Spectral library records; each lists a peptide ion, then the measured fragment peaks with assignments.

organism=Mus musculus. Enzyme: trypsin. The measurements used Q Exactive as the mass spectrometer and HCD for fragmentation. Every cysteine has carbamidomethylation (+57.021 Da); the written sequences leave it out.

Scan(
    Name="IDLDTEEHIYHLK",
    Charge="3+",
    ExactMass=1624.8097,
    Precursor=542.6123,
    mz_values=[201.123, 229.118, 183.113, 260.197, 560.318, 414.213, 397.255, 251.150, 301.129, 810.463, 673.403, 725.309, 344.144, 939.506, 217.082, 612.224, 840.336, 157.133, 223.155, 953.419, 231.098, 199.071, 1116.478, 888.369, 159.091, 1068.542, 267.109, 1025.429, 1284.611, 328.113, 189.087, 442.209, 203.102, 1169.593, 497.196, 1001.459, 242.186, 610.281, 249.098, 773.347, 427.183, 585.301, 680.308, 156.102, 380.193, 175.119, 838.393, 551.268, 330.165, 396.204, 346.125, 1139.515, 187.144, 910.409, 378.140, 445.194, 1138.515, 697.313, 642.813, 699.351, 812.336, 405.736, 259.093, 213.087],
    intensity_values=[100, 51, 33, 23, 23, 18, 18, 17, 15, 13, 11, 11, 9, 8, 8, 7, 7, 6, 6, 6, 6, 6, 6, 6, 5, 5, 5, 5, 5, 5, 5, 4, 4, 4, 4, 4, 4, 4, 4, 4, 4, 4, 4, 4, 3, 3, 3, 3, 3, 3, 3, 3, 3, 3, 3, 3, 3, 3, 3, 3, 3, 3, 3, 3],
    ann=["a2", "b2", "", "y2", "y4", "internal-HIY", "y3", "internal-HI", "internal-YH", "y6", "y5", "", "internal-DLD", "y7", "internal-DT", "", "", "", "internal-HI-CO", "b8", "internal-TE", "internal-DT-H2O", "", "", "", "y8", "internal-EH", "", "y10", "internal-DTE-H2O", "internal-DT-CO", "", "internal-TE-CO", "y9", "internal-TEEH", "", "y2-H2O", "", "internal-EH-H2O", "", "", "y9 2+", "", "", "internal-EHI", "", "", "internal-HIYH", "internal-LDT", "", "internal-DTE", "", "", "", "", "internal-DLDT", "", "", "y10 2+", "y11 2+", "", "y6 2+", "internal-EE", "internal-TE-H2O"]
)
Probability: 0.99

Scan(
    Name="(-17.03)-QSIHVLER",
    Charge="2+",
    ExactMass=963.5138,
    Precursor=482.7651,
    mz_values=[516.314, 417.246, 175.119, 449.214, 421.219, 653.372, 209.140, 304.161, 237.134, 548.283, 327.191, 520.289, 158.092, 287.134, 269.124, 166.061, 251.150, 400.218, 661.366, 243.134, 223.155, 382.209, 213.160, 215.139, 199.070, 332.208, 571.316, 197.129, 350.218, 157.109, 417.188, 499.287, 185.165, 172.072, 226.119, 175.135, 611.427, 790.411, 171.076, 215.085, 173.129, 364.124, 227.102, 399.234, 234.123, 240.096, 154.087, 431.206, 255.144, 516.235, 185.129, 252.102, 421.277, 645.835, 183.150, 636.344, 663.363, 164.118, 258.014, 716.809, 534.122],
    intensity_values=[100, 85, 81, 59, 51, 40, 22, 19, 19, 15, 12, 12, 10, 10, 9, 7, 6, 6, 6, 5, 5, 4, 4, 4, 4, 2, 2, 2, 2, 2, 2, 2, 2, 2, 2, 2, 2, 2, 2, 2, 2, 2, 2, 2, 1, 1, 1, 1, 1, 1, 1, 1, 1, 1, 1, 1, 1, 1, 1, 1, 1],
    ann=["y4", "y3", "y1", "b4", "a4", "y5", "internal-HV-CO", "y2", "internal-HV", "b5", "y5 2+", "a5", "y1-NH3", "y2-NH3", "", "", "internal-IH", "y3-NH3", "b6", "internal-LE", "internal-IH-CO", "", "internal-VL", "internal-LE-CO", "b2", "", "", "", "internal-IHV", "y1-H2O", "", "y4-NH3", "internal-VL-CO", "", "", "", "", "b7", "a2", "", "", "", "", "y3-H2O", "", "", "", "b4-H2O", "", "", "", "", "", "", "", "y5-NH3", "", "", "", "", ""]
)
Probability: 0.99

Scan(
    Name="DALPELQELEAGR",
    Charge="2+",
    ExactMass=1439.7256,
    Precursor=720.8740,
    mz_values=[1141.584, 227.102, 187.071, 915.489, 199.108, 802.405, 159.076, 674.347, 545.304, 303.177, 1044.532, 340.186, 175.119, 159.092, 571.299, 432.218, 155.081, 341.219, 185.165, 785.380, 300.155, 232.141, 371.194, 254.151, 228.134, 468.245, 213.159, 654.318, 597.283, 201.123, 797.369, 200.139, 183.149, 167.082, 158.092, 1007.513, 242.150, 173.128, 183.113, 255.133, 1027.525, 979.509, 1026.520, 1124.568, 1141.326, 357.214, 226.154, 784.394, 506.252, 258.108, 272.160, 543.279, 902.544, 442.238, 656.341, 901.541, 211.144, 197.128, 508.214, 399.188, 1000.609, 325.225, 187.088, 270.145],
    intensity_values=[100, 94, 66, 58, 53, 42, 35, 33, 30, 29, 25, 25, 22, 18, 17, 14, 13, 12, 12, 12, 10, 10, 9, 8, 8, 8, 7, 7, 7, 6, 6, 6, 6, 5, 5, 5, 5, 5, 3, 3, 3, 3, 3, 3, 3, 3, 3, 3, 3, 3, 3, 2, 2, 2, 2, 2, 2, 2, 2, 2, 2, 2, 2, 2],
    ann=["y10", "internal-PE", "b2", "y8", "internal-PE-CO", "y7", "a2", "y6", "y5", "y3", "y9", "internal-LPE", "y1", "", "y10 2+", "y4", "", "", "", "y7-NH3", "b3", "y2", "internal-ELQ", "", "", "internal-PELQ", "", "", "internal-PELQE", "", "", "", "internal-LP-CO", "", "y1-NH3", "", "internal-LQ", "", "", "", "y9-H2O isotope", "", "y9-H2O", "y10-NH3", "", "", "", "y7-H2O", "", "internal-QE", "a3", "", "", "", "y6-H2O", "", "internal-LP", "", "", "", "", "", "", ""]
)
Probability: 0.99